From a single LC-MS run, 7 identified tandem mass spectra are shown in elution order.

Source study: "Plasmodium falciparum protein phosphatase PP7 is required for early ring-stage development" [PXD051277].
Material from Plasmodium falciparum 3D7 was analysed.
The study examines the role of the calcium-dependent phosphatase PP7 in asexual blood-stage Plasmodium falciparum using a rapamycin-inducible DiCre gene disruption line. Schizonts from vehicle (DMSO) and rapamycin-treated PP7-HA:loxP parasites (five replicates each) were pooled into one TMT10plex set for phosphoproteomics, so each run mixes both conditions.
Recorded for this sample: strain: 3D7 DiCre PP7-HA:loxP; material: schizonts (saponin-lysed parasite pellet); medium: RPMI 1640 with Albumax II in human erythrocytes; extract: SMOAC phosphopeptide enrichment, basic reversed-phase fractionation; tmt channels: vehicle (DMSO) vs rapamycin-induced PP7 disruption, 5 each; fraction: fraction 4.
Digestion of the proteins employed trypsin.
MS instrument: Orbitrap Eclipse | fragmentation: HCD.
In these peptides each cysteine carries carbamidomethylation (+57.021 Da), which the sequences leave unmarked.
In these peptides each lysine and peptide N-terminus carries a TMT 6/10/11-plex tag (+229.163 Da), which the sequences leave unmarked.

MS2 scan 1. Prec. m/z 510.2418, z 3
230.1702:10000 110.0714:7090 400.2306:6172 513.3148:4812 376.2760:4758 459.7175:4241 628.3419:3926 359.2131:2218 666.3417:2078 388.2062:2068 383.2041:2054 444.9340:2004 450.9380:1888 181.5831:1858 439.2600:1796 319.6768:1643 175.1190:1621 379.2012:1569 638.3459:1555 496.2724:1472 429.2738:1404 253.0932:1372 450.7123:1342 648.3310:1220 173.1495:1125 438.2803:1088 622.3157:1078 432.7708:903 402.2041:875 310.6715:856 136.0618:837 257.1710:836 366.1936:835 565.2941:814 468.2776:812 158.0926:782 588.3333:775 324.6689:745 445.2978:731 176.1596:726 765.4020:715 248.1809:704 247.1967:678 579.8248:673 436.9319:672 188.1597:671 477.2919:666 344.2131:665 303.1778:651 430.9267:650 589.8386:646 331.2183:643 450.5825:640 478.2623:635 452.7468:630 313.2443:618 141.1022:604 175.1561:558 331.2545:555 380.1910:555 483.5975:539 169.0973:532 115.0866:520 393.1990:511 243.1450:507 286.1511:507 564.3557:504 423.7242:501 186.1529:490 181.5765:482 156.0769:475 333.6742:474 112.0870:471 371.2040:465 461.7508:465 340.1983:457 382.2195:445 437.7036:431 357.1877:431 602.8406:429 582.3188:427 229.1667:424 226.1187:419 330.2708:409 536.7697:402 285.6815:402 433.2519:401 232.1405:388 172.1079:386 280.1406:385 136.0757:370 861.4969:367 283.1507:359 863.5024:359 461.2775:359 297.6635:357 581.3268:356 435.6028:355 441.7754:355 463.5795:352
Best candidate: EHS[Phospho]THDLPAGR, probability 95%
Matched intensity: 48%; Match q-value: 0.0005; Residues the ladder does not order: S3-T4
Annotation: 230.1702 is intact tag | 110.0714 is imm H | 400.2306 is y4+ | 513.3148 is y5+ | 459.7175 is b6-H3PO4++ | 628.3419 is y6+ | 359.2131 is b1+ | 666.3417 is b4-H3PO4+ | 383.2041 is y7++ | 175.1190 is y1+ | 496.2724 is b2+ | 402.2041 is b5-H3PO4++ | 565.2941 is b3-H3PO4+ | 468.2776 is a2+ | 158.0926 is y1-NH3+ | 765.4020 is y7+ | 303.1778 is y3+ | 331.2183 is a1+ | 478.2623 is b2-H2O+ | 286.1511 is y3-NH3+ | 333.6742 is b4-H3PO4++ | 112.0870 is imm R-NH3 | 382.2195 is y4-H2O+ | 226.1187 is PAG internal | 536.7697 is y10-H3PO4++ | 232.1405 is y2+ | 283.1507 is b3-H3PO4++

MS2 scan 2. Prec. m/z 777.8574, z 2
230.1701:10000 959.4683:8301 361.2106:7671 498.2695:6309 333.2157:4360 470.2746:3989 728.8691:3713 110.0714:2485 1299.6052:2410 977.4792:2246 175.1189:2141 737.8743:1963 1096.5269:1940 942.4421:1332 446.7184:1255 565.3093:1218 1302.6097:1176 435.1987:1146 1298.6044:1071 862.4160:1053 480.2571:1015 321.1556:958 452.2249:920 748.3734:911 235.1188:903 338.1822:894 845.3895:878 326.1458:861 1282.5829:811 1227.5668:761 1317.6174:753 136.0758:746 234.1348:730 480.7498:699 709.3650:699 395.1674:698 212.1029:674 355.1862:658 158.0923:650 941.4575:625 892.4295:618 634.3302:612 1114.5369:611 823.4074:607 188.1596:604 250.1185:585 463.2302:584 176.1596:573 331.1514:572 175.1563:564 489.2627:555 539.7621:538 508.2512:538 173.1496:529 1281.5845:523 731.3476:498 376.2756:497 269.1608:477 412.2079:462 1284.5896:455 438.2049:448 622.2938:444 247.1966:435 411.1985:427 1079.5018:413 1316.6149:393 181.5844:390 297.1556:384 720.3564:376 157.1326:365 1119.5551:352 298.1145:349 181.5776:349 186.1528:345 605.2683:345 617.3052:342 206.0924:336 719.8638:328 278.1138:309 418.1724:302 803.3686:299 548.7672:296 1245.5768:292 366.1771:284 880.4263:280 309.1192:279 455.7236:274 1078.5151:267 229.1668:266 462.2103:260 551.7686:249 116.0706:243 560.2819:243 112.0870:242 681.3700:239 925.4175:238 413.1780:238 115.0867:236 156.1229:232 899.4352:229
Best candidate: MHPNNS[Phospho]INYR, probability 99%
Matched intensity: 66%; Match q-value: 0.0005; Residues the ladder does not order: P3-N4
Annotation: 230.1701 is intact tag | 959.4683 is y8-H3PO4+ | 361.2106 is b1+ | 498.2695 is b2+ | 333.2157 is a1+ | 470.2746 is a2+ | 728.8691 is prec-H3PO4++ | 110.0714 is imm H | 175.1189 is y1+ | 1096.5269 is y9-H3PO4+ | 446.7184 is b6-H3PO4++ | 565.3093 is y4+ | 435.1987 is y3-NH3+ | 862.4160 is y7-H3PO4+ | 480.2571 is b2-H2O+ | 321.1556 is y2-NH3+ | 452.2249 is y3+ | 748.3734 is y6-H3PO4+ | 235.1188 is HP internal | 338.1822 is y2+ | 326.1458 is PNN internal | 136.0758 is imm Y | 709.3650 is b4+ | 212.1029 is PN internal | 158.0923 is y1-NH3+ | 892.4295 is b6-H3PO4+ | 634.3302 is y5-H3PO4+ | 823.4074 is b5+ | 250.1185 is NY-CO internal | 412.2079 is b5++ | 1119.5551 is b8-H3PO4+ | 278.1138 is NY internal | 548.7672 is y9-H3PO4++ | 560.2819 is b8-H3PO4++ | 112.0870 is imm R-NH3 | 681.3700 is a4+

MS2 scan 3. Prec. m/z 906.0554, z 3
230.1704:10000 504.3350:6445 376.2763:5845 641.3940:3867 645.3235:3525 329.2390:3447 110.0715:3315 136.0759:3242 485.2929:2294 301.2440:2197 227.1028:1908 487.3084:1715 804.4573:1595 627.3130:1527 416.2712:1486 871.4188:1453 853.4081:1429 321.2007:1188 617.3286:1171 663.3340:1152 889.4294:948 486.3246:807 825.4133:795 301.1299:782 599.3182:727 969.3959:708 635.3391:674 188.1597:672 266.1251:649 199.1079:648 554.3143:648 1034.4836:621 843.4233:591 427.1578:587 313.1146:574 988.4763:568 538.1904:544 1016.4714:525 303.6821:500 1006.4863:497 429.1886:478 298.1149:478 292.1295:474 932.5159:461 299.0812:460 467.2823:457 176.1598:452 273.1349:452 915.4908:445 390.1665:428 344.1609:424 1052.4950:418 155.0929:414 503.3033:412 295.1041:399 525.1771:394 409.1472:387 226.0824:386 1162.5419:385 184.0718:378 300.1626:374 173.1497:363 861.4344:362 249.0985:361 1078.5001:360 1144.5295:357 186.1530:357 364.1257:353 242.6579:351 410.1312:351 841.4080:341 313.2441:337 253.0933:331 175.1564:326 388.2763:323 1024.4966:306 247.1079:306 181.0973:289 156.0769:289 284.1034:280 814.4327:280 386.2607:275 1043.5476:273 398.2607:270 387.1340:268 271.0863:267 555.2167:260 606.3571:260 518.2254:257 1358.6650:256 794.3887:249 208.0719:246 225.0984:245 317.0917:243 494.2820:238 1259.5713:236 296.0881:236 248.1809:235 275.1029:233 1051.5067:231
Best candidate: VSS[Phospho]CPEYQNS[Phospho]NEQYHQK, probability 85%; or VSSCPEY[Phospho]QNS[Phospho]NEQYHQK, probability 10%
Same sequence; the site is what is uncertain.
Matched intensity: 68%; Residues the ladder does not order: S3-E6, Y7-E12
Annotation (top candidate): 230.1704 is intact tag | 504.3350 is y2+ | 376.2763 is y1+ | 641.3940 is y3+ | 645.3235 is b4-H3PO4+ | 329.2390 is b1+ | 110.0715 is imm H | 136.0759 is imm Y | 485.2929 is b3-H3PO4+ | 301.2440 is a1+ | 227.1028 is PE internal | 487.3084 is y2-NH3+ | 804.4573 is y4+ | 416.2712 is b2+ | 871.4188 is b6-H3PO4+ | 321.2007 is y3++ | 486.3246 is y2-H2O+ | 301.1299 is YH internal | 969.3959 is b6+ | 266.1251 is HQ internal | 199.1079 is PE-CO internal | 1034.4836 is b7-H3PO4+ | 429.1886 is QYH internal | 292.1295 is YQ internal | 932.5159 is y5+ | 273.1349 is YH-CO internal | 915.4908 is y5-NH3+ | 390.1665 is PEY internal | 1162.5419 is b8-H3PO4+ | 388.2763 is a2+ | 1043.5476 is y6-H2O+ | 398.2607 is b2-H2O+ | 387.1340 is CPE internal | 518.2254 is PEYQ internal | 1358.6650 is y9-H3PO4+

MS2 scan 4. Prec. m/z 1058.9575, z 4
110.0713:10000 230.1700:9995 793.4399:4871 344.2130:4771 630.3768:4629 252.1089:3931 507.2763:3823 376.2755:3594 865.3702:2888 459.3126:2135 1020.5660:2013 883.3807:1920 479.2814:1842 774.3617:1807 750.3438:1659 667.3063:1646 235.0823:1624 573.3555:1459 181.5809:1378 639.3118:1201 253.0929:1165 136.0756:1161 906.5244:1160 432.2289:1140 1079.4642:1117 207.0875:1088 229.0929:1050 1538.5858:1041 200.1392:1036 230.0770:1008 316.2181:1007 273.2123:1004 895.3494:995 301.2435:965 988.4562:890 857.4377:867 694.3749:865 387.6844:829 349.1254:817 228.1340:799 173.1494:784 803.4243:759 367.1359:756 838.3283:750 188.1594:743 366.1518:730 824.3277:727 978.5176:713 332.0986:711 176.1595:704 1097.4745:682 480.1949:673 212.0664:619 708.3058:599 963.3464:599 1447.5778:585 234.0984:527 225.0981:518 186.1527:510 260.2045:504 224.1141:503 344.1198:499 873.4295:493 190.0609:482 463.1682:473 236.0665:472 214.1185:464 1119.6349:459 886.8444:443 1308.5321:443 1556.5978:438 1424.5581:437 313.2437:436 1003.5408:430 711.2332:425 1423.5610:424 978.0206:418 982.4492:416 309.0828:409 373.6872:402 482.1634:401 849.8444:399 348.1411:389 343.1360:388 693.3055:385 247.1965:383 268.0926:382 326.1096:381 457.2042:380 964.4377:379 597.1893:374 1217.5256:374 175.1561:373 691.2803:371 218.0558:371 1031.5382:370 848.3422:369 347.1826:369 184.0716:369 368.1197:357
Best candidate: NYCT[Phospho]DVDNDDDHNINDNINHNNNVNIYGNM[Oxidation]K, probability 98%
Matched intensity: 62%; Residues the ladder does not order: T4-D5, V6-I26, G28-M30
Annotation: 110.0713 is imm H | 230.1700 is intact tag | 793.4399 is y5-CH4SO+ | 344.2130 is b1+ | 630.3768 is y4-CH4SO+ | 507.2763 is b2+ | 376.2755 is y1+ | 865.3702 is b5-H3PO4+ | 459.3126 is y2-CH4SO+ | 1020.5660 is y7-CH4SO+ | 479.2814 is a2+ | 750.3438 is b4-H3PO4+ | 667.3063 is b3+ | 573.3555 is y3-CH4SO+ | 639.3118 is a3+ | 136.0756 is imm Y | 906.5244 is y6-CH4SO+ | 1079.4642 is b7-H3PO4+ | 1538.5858 is b11-H3PO4+ | 316.2181 is a1+ | 895.3494 is b13-H3PO4++ | 857.4377 is y5+ | 694.3749 is y4+ | 367.1359 is DHN internal | 838.3283 is b12-H3PO4++ | 366.1518 is NHN internal | 480.1949 is NHNN internal | 963.3464 is b5+ | 344.1198 is NDN internal | 1119.6349 is y8-CH4SO+ | 1308.5321 is b9-H3PO4+ | 1424.5581 is b10-H3PO4+ isotope | 1423.5610 is b10-H3PO4+ | 482.1634 is DDHN internal | 343.1360 is NNN internal | 457.2042 is NIND internal | 964.4377 is b6-H3PO4+ | 368.1197 is DDH internal

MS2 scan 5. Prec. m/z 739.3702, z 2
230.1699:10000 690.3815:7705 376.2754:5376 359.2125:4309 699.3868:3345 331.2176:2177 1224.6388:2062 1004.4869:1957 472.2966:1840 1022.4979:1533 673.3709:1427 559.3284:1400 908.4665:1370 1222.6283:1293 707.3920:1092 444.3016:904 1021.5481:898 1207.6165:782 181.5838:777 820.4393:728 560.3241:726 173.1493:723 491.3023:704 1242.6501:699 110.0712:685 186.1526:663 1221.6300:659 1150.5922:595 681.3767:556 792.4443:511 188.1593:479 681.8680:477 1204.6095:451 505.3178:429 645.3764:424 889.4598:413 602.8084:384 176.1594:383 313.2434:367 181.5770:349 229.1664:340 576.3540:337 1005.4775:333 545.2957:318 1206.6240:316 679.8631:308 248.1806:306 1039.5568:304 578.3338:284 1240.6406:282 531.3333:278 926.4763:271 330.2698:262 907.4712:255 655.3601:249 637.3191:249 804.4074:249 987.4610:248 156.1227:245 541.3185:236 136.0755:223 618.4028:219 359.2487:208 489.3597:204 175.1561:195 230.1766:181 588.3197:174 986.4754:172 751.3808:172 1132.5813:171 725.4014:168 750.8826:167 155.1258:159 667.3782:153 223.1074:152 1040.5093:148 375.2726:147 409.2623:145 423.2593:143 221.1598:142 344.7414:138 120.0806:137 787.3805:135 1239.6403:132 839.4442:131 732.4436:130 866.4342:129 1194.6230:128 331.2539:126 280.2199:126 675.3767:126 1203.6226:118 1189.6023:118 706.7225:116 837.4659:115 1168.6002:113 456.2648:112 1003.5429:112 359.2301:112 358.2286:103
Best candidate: ELSNFS[Phospho]DK, probability 98%
Matched intensity: 62%; Residues the ladder does not order: none
Annotation: 230.1699 is intact tag | 690.3815 is prec-H3PO4++ | 376.2754 is y1+ | 359.2125 is b1+ | 331.2176 is a1+ | 1004.4869 is b7-H3PO4+ | 472.2966 is b2+ | 673.3709 is b4+ | 559.3284 is b3+ | 908.4665 is y6-H3PO4+ | 707.3920 is y4-H3PO4+ | 444.3016 is a2+ | 1021.5481 is y7-H3PO4+ | 820.4393 is b5+ | 560.3241 is y3-H3PO4+ | 491.3023 is y2+ | 792.4443 is a5+ | 645.3764 is a4+ | 889.4598 is b6-H3PO4+ | 531.3333 is a3+ | 655.3601 is b4-H2O+ | 541.3185 is b3-H2O+ | 359.2487 is y1-NH3+ | 120.0806 is imm F

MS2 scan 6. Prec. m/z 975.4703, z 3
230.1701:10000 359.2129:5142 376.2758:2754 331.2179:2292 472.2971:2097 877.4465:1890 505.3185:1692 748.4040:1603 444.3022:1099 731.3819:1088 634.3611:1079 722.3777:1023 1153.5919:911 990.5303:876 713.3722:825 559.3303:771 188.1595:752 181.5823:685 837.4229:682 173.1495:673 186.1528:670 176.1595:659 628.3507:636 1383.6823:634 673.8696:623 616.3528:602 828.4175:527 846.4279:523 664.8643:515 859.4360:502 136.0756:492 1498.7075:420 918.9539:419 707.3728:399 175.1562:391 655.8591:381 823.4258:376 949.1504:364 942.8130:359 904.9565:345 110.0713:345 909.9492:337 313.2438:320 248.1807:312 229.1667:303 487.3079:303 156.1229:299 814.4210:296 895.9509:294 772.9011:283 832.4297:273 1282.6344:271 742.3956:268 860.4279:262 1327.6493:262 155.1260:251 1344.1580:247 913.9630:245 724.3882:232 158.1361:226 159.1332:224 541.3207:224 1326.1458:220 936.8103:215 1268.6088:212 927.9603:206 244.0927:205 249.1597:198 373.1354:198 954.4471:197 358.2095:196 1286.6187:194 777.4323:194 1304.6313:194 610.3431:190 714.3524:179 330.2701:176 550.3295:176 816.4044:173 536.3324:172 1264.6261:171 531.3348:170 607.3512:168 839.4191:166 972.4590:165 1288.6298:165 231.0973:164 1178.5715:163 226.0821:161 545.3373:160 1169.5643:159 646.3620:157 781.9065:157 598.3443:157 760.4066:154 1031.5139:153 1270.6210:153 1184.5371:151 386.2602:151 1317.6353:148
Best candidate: EISS[Phospho]NKNDDTEYIENEEK, probability 95%
Matched intensity: 70%; Residues the ladder does not order: S4-D8
Annotation: 230.1701 is intact tag | 359.2129 is b1+ | 376.2758 is y1+ | 331.2179 is a1+ | 472.2971 is b2+ | 877.4465 is y5+ | 505.3185 is y2+ | 748.4040 is y4+ | 444.3022 is a2+ | 731.3819 is y4-NH3+ | 634.3611 is y3+ | 722.3777 is b9-H3PO4++ | 1153.5919 is y7+ | 990.5303 is y6+ | 559.3303 is b3+ | 837.4229 is b11-H3PO4++ | 628.3507 is b4-H3PO4+ | 1383.6823 is y9+ | 616.3528 is y3-H2O+ | 664.8643 is b8-H3PO4++ | 859.4360 is y5-H2O+ | 136.0756 is imm Y | 1498.7075 is y10+ | 918.9539 is b12-H3PO4++ | 942.8130 is prec-H3PO4+++ | 487.3079 is y2-H2O+ | 772.9011 is b10-H3PO4++ | 1282.6344 is y8+ | 742.3956 is b5-H3PO4+ | 860.4279 is y5-NH3+ | 541.3207 is b3-H2O+ | 244.0927 is EN internal | 373.1354 is ENE internal | 550.3295 is b6-H3PO4++ | 1264.6261 is y8-H2O+ | 531.3348 is a3+ | 607.3512 is b7-H3PO4++ | 231.0973 is TE internal | 226.0821 is EN-H2O internal

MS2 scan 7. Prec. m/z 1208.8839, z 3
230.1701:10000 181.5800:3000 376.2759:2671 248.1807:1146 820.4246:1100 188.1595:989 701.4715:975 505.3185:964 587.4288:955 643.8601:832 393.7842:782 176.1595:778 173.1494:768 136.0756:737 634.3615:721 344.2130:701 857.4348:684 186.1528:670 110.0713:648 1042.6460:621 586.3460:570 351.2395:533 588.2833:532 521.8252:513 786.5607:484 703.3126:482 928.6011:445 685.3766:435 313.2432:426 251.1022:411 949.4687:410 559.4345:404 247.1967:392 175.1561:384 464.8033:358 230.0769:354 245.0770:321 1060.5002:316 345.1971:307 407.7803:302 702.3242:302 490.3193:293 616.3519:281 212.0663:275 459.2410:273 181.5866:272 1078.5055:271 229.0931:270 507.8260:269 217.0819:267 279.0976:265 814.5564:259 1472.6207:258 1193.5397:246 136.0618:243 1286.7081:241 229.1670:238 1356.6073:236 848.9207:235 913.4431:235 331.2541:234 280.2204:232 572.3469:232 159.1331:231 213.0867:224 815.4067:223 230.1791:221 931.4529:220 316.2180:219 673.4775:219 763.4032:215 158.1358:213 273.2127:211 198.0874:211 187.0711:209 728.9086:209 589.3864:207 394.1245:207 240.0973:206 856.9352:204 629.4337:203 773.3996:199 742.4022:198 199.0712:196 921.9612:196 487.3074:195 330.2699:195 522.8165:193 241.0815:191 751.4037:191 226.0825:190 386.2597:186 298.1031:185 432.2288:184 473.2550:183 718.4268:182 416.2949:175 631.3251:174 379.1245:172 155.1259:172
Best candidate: KNINNEDT[Phospho]NNDETIDYDEEGEEEK, probability 98%
Matched intensity: 53%; Residues the ladder does not order: T8-D15
Annotation: 230.1701 is intact tag | 376.2759 is y1+ | 820.4246 is y5+ | 701.4715 is b2+ | 505.3185 is y2+ | 587.4288 is b1+ | 643.8601 is b7++ | 136.0756 is imm Y | 634.3615 is y3+ | 1042.6460 is b5+ | 586.3460 is b6++ | 351.2395 is b2++ | 521.8252 is b5++ | 786.5607 is a3+ | 928.6011 is b4+ | 685.3766 is b8-H3PO4++ | 949.4687 is y6+ | 559.4345 is a1+ | 464.8033 is b4++ | 1060.5002 is y7-H2O+ | 407.7803 is b3++ | 616.3519 is y3-H2O+ | 1078.5055 is y7+ | 814.5564 is b3+ | 1193.5397 is y8+ | 1286.7081 is b7+ | 1356.6073 is y9+ | 931.4529 is y6-H2O+ | 673.4775 is a2+ | 763.4032 is y4+ | 394.1245 is DYD internal | 856.9352 is b11-H3PO4++ | 742.4022 is b9-H3PO4++ | 487.3074 is y2-H2O+